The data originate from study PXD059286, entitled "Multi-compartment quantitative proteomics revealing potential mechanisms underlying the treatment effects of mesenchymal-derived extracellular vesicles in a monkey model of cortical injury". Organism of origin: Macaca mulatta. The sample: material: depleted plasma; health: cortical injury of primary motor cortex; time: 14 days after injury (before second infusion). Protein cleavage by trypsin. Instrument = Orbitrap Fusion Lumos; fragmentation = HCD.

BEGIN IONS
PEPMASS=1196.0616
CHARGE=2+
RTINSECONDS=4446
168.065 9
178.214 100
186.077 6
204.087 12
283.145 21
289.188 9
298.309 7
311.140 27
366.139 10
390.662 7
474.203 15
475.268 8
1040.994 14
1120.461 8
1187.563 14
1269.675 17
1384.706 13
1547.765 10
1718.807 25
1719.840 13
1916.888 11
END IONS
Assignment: YFYAQGNYDAAERGPGGVWAAK, 90%
Mass error: +0.3 ppm
Share of listed intensity explained: 42%
Bonds covered: 7 of 21
Precursor neutral mass: 2390.109 Da
Order not shown by the fragments: Y1-F2, A4-N7, A10-V18, A20-K22
Assigned peaks: 283.145 = a2 | 289.188 = y3 | 311.140 = b2 | 474.203 = b3 | 475.268 = y4 | 1040.994 = y20²⁺ | 1187.563 = precursor-NH3²⁺ | 1269.675 = y13 | 1384.706 = y14 | 1547.765 = y15